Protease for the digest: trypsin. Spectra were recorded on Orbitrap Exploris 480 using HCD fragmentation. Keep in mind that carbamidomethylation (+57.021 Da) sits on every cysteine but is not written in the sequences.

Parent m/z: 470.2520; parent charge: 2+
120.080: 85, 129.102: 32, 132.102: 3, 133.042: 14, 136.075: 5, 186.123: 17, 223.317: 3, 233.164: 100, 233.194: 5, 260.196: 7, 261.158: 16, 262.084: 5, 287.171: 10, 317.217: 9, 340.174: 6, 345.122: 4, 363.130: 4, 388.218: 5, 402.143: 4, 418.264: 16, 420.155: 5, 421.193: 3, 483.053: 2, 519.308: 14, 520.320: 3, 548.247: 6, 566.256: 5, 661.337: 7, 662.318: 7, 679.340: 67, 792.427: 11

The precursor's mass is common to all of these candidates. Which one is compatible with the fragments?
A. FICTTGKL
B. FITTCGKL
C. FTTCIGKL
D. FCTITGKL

Candidate A, FICTTGKL.

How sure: 0.99
Fragment assignments: Imm-F 120.080, y(1) 132.102, Imm-C(cam) 133.042, int. GK 186.123, a(2) 233.164, y(2) 260.196, b(2) 261.158, int. CT 262.084, int. TGK 287.171, y(3) 317.217, y(6)^2 340.174, int. CTT-H2O 345.122, int. CTT 363.130, int. TTGK 388.218, y(4) 418.264, int. CTTG 420.155, b(3) 421.193, y(5) 519.308, y(6)-H2O 661.337, y(6)-NH3 662.318, y(6) 679.340, y(7) 792.427